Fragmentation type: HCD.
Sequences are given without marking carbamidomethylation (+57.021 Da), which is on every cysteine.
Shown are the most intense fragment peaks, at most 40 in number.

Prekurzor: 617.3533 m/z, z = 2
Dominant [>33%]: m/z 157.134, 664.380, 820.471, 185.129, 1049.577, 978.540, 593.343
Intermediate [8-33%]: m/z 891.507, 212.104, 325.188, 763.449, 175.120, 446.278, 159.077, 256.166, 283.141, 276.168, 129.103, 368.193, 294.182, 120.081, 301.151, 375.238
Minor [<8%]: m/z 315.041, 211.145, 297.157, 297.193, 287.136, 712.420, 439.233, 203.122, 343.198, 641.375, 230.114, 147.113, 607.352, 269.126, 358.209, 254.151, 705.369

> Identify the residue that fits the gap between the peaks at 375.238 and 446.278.
Delta = 71.040; match: alanine (A) (residue mass 71.037).

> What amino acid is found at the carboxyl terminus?
It is arginine (R).

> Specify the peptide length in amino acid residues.
Peptide length = 13 residues.

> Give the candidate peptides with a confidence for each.
AIASAGVAFAVTR - very high

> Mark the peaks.
175.120 y1 +R; 276.168 y2 +T; 375.238 y3 +V; 446.278 y4 +A; 593.343 y5 +F; 664.380 y6 +A; 763.449 y7 +V; 820.471 y8 +G; 891.507 y9 +A; 978.540 y10 +S; 1049.577 y11 +A; 185.129 b2 +AI; 256.166 b3 +A; 343.198 b4 +S; 358.209 y3-NH3; 325.188 b4-H2O; 157.134 a2; 159.077 int(AS); 212.104 int(ASA-H2O); 230.114 int(ASA); 287.136 int(ASAG); 120.081 imm. F

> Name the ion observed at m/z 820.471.
m/z 820.471 is assigned as y8, that is, the last 8 residues (GVAFAVTR), charge 1+.

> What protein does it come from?
Proto-oncogene Wnt-3 (WNT3, P56703), residues 117 to 129; it is shared, with other genes numbering 1.

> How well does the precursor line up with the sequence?
The calculated value is m/z 617.3511, and the resulting error is +3.5 ppm.

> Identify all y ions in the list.
y1, y2, y3, y4, y5, y6, y7, y8, y9, y10 and y11.